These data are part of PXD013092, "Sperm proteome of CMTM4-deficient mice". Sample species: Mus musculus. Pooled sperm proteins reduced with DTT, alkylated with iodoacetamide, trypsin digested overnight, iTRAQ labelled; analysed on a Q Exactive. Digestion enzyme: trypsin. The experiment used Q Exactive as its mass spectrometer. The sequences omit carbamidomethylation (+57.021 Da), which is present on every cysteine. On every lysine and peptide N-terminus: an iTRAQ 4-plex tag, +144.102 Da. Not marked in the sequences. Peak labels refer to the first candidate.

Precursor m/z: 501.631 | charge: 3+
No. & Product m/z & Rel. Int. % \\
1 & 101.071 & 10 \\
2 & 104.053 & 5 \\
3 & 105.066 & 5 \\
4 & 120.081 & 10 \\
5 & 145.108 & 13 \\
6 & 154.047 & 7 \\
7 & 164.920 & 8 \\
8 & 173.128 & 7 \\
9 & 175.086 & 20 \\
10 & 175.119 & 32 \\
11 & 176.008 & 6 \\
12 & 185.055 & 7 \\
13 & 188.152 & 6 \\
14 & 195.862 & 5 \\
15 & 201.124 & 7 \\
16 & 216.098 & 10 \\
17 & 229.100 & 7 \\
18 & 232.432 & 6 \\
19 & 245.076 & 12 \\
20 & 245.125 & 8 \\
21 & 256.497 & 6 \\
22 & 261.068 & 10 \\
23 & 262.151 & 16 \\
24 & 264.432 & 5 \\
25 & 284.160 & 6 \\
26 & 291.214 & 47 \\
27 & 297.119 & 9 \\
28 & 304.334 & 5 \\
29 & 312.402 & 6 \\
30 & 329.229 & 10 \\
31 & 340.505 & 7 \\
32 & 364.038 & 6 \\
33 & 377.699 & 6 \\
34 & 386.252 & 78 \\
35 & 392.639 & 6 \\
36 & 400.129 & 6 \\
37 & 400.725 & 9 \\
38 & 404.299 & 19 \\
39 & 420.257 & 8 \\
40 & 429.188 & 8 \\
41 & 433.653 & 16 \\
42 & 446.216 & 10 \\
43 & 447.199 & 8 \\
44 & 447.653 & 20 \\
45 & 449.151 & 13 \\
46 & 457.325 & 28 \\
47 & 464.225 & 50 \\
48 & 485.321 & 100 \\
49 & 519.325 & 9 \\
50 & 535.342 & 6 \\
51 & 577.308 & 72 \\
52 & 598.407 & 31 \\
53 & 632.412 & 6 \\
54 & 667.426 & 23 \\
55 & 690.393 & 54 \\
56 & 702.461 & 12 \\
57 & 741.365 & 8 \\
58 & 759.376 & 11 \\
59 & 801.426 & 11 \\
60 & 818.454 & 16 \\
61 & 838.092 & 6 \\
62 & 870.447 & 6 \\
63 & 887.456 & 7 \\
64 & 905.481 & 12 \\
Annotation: 175.119 is y1 +R; 262.151 is y2 +S; 464.225 is y3 +W(ox); 577.308 is y4 +I; 690.393 is y5 +L; 818.454 is y6 +Q; 905.481 is y7 +S; 329.229 is b2 +AL; 386.252 is b3 +G; 485.321 is b4 +V; 598.407 is b5 +L; 245.125 is y2-NH3; 446.216 is y3-H2O; 447.199 is y3-NH3; 801.426 is y6-NH3; 400.725 is y6-H2O++; 667.426 is b6-H2O; 188.152 is a1; 457.325 is a4; 173.128 is internal LS-CO; 201.124 is internal LS; 216.098 is internal SQ; 101.071 is imm(Q); 145.108 is intact tag
Putative peptide: ALGVLSQLIW(ox)SR
Confidence: very likely, 90%
Runners-up: none close
PTMs: oxidation on W10; Share of listed intensity explained: 62%; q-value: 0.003; Protein: Citrate synthase (Csl, Q80X68); Protein positions: 429-440; Order taken from the database: A1-L2